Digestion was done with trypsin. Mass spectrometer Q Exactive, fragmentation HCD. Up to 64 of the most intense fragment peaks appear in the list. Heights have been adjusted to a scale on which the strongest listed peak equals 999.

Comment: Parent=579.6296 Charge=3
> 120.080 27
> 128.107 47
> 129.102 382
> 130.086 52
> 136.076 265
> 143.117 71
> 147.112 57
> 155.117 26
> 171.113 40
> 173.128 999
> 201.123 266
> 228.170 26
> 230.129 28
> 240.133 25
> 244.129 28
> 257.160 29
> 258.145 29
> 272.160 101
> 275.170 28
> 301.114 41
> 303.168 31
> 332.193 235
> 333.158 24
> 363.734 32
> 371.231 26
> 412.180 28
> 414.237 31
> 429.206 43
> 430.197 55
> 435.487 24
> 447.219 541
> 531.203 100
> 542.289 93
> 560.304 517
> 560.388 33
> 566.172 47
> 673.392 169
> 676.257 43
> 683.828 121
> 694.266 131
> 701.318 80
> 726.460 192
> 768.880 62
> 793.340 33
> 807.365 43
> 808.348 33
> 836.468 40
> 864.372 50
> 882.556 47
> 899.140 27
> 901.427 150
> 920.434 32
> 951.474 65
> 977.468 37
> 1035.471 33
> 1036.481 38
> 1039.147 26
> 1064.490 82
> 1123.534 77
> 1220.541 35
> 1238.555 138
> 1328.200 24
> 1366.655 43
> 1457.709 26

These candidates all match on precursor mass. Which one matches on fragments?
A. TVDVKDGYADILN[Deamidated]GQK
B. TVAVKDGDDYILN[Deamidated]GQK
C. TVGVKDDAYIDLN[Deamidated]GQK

B. The number of matched b and y ions is 10 for A, 17 for B and 9 for C.

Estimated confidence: very strong, 99%
Annotation:
- a2, 173.128
- y4, 447.219
- y5, 560.304
- y1-H2O, 129.102
- b2, 201.123
- Imm-Y, 136.076
- y3, 332.193
- y6, 673.392
- b9, 901.427
- y11, 1238.555
- y12(2+), 683.828
- b3, 272.160
- b10, 1064.490
- y10, 1123.534
- VA-CO internal, 143.117
- y8, 951.474
- y14(2+), 768.880
- y1, 147.112
- y4-NH3, 430.197
- y1-NH3, 130.086
- y4-H2O, 429.206
- y12, 1366.655
- N[Deamidated]GQ internal, 301.114
- VA internal, 171.113
- y11-H2O, 1220.541
- AVKD internal, 414.237
- y2-H2O, 257.160
- y2-NH3, 258.145
- KD internal, 244.129
- y2, 275.170
- b4, 371.231
- VK internal, 228.170